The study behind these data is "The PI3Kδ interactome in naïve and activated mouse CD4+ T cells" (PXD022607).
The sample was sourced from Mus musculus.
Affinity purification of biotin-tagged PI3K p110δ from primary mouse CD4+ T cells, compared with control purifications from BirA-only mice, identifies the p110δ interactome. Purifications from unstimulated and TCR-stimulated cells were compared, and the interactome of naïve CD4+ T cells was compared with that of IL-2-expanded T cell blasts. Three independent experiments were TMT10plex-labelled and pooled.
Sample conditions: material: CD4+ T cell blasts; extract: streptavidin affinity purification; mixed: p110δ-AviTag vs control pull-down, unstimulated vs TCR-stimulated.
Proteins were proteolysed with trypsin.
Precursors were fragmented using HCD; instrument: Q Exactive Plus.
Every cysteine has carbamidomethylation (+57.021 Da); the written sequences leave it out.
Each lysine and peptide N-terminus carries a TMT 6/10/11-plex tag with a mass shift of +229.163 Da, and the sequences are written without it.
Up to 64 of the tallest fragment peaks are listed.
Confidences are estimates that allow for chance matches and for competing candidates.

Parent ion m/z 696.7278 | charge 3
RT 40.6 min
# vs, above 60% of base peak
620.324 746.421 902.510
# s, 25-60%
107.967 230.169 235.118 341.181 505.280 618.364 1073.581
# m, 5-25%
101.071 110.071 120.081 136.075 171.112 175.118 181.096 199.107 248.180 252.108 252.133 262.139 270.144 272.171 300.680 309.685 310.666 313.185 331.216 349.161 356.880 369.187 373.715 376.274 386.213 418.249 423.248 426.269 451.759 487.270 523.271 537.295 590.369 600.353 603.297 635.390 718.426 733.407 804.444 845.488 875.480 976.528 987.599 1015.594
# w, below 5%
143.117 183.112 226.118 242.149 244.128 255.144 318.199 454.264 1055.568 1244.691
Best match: TSSLQVGLPTAAIPHNPR
How sure: firm
Not ruled out: none
Mods: only the fixed ones | Intensity explained: 85% | Cleavages seen: 17 of 17 | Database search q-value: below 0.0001 | Protein match: Flap endonuclease GEN homolog 1 (Gen1, Q8BMI4) | Observed mass: 2087.162 Da | Order not shown by the fragments: none
Peak identities:
101.071,imm(Q)
110.071,imm(H)
143.117,GL-28 internal
171.112,GL internal
175.118,y1
181.096,PT-18 internal
199.107,PT internal
226.118,TAA-18 internal
230.169,whole tag
235.118,PH internal
242.149,LQ internal
244.128,TAA internal
252.108,HN internal
252.133,PTA-18 internal
255.144,y2-17
262.139,y4^2
270.144,PTA internal
272.171,y2
310.666,y5^2
331.216,b1
341.181,PTAA internal
349.161,PHN internal
369.187,y3-17
386.213,y3
418.249,b2
454.264,PTAAI internal
487.270,b3-18
505.280,b3
523.271,y4
537.295,y10^2
590.369,a4
600.353,b4-18
603.297,y5-17
618.364,b4
620.324,y5
718.426,a5
733.407,y6
746.421,b5
804.444,y7
845.488,b6
875.480,y8
902.510,b7
976.528,y9
987.599,a8
1015.594,b8
1055.568,y10-18
1073.581,y10